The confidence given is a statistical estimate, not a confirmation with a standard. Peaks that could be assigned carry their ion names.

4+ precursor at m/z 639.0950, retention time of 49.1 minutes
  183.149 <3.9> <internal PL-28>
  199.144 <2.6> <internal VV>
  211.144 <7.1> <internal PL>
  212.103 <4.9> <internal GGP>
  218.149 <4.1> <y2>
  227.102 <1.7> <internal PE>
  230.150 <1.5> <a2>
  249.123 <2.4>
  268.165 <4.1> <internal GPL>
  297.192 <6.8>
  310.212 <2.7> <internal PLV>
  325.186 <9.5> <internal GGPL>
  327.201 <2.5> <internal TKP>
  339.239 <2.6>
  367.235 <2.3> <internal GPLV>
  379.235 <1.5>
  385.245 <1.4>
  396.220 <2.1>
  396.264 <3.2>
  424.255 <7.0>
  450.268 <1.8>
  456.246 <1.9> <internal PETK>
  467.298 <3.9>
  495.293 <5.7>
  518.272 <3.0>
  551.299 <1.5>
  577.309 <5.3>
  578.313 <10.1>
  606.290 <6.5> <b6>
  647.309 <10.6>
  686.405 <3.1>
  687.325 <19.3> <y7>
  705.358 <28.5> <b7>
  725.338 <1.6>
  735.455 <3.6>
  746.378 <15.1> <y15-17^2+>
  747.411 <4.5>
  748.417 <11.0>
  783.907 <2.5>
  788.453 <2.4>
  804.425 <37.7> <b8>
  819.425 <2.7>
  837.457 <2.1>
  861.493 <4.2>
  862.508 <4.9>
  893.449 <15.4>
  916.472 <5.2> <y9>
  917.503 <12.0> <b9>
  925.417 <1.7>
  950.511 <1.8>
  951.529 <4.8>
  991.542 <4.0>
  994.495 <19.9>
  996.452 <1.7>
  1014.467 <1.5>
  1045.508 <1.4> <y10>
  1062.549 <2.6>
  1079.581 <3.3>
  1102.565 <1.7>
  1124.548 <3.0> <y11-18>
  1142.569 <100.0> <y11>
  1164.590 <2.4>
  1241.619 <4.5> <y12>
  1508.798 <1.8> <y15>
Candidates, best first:
- KEAGYGVVLAGGPLVPETKPGDAEAK (confidence 0.90)
PTMs: none; Theoretical neutral mass: 2552.3486 Da; Share of listed intensity explained: 62%; Backbone bonds with an ion: 11 of 25; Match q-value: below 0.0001; Observed mass: 2552.351 Da
Looks chimeric with: LGITFVEQNTR (2+, m/z 639.34): 385.245: b4, 647.309: y5, 893.449: y7, 994.495: y8

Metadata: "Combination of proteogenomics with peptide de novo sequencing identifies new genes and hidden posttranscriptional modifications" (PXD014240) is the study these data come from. The sample was prepared from Sordaria macrospora. Sample details: strain: R19027 (wild type); genotype: wild type; genome: PRJNA391581; material: mycelium; time: 7 days; medium: BMM liquid medium; method: trypsin digestion, pH 8. The peptides result from digestion with trypsin.